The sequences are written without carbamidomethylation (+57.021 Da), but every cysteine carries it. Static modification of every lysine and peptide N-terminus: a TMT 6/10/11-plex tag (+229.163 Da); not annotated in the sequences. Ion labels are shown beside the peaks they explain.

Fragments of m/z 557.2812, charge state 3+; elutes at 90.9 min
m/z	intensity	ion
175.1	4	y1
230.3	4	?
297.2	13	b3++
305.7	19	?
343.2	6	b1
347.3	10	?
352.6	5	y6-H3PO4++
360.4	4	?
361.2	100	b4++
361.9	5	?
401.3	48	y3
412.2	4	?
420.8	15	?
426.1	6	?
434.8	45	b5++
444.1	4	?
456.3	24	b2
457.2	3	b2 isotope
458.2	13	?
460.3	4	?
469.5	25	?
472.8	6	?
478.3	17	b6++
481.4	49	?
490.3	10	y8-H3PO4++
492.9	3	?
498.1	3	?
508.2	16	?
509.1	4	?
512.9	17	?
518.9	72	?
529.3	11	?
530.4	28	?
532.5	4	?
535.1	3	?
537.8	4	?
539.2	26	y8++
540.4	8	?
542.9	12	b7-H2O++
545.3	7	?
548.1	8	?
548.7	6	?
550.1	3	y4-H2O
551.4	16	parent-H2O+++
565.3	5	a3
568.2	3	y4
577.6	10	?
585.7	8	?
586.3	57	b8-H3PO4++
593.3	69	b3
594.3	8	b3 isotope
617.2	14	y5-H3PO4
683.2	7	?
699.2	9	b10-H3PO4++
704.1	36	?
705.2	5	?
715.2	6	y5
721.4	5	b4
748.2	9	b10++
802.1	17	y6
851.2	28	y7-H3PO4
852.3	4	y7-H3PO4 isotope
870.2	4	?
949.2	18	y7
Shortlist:
* LLHQFSFS[Phospho]PER (confident)
Monoisotopic mass: 1668.8228 Da; Mass error: -0.6 ppm; Intensity explained: 57%; Protein: Anaphase-promoting complex subunit 2 (ANAPC2, Q9UJX6); Taxon: Homo sapiens; Precursor neutral mass: 1668.822 Da; Order not fixed by the main ion series: P9-E10

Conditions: The sample analysed here came from Homo sapiens. The study examines how short (3 h) amino acid withdrawal remodels the phosphoproteome of cytosolic and nuclear fractions of HEK293T cells. Fractionated samples from fed and starved cells were combined by TMT labelling, enriched for phosphopeptides and split into high-pH fractions. Proteins were subjected to digestion with trypsin. Acquired on Orbitrap Fusion Lumos with CID. The fragment scans are low resolution (about ±0.5 m/z).